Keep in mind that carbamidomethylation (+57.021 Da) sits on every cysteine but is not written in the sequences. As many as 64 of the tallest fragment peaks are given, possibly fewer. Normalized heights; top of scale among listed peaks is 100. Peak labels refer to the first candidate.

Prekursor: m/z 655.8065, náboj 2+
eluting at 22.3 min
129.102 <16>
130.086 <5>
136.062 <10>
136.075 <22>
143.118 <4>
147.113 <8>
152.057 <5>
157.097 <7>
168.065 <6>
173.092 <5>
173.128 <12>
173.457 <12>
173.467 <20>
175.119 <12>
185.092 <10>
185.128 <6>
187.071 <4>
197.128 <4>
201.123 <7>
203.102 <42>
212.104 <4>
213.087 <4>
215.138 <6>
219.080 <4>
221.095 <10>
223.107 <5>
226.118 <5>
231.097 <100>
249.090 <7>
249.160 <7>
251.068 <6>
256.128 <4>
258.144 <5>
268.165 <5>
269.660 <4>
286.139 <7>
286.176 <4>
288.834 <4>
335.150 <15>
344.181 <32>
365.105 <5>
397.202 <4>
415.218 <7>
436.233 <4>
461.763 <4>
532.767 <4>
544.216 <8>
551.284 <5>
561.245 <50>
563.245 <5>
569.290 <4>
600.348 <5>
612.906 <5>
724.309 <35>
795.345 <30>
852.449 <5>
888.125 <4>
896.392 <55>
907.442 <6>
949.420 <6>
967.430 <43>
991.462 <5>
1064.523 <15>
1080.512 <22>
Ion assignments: 231.097 (b2); 896.392 (y7); 561.245 (y4); 967.430 (y8); 203.102 (a2); 724.309 (y5); 344.181 (b3); 795.345 (y6); 1080.512 (y9); 136.075 (immonium Y); 335.150 (y2); 175.119 (y1); 544.216 (y4-NH3); 415.218 (b4); 185.128 (internal-LA); 949.420 (y8-H2O); 173.092 (internal-AT); 268.165 (internal-LAT-H2O); 569.290 (b6-H2O); 286.176 (internal-LAT); 213.087 (b2-H2O)
Ranked matches:
1. TELATAYPECR (very strong, 99%)
Elemental formula: C55H87N15O20S | Calculated monoisotopic mass: 1309.5973 Da | Precursor mass error: +0.9 ppm | Bond coverage: 8 of 10 | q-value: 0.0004 | Residues whose order the peaks leave open: T1-E2, P8-E9

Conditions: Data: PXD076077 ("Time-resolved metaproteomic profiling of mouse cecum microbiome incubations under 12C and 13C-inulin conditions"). Proteins were proteolysed with trypsin. Acquired on Orbitrap Fusion with HCD.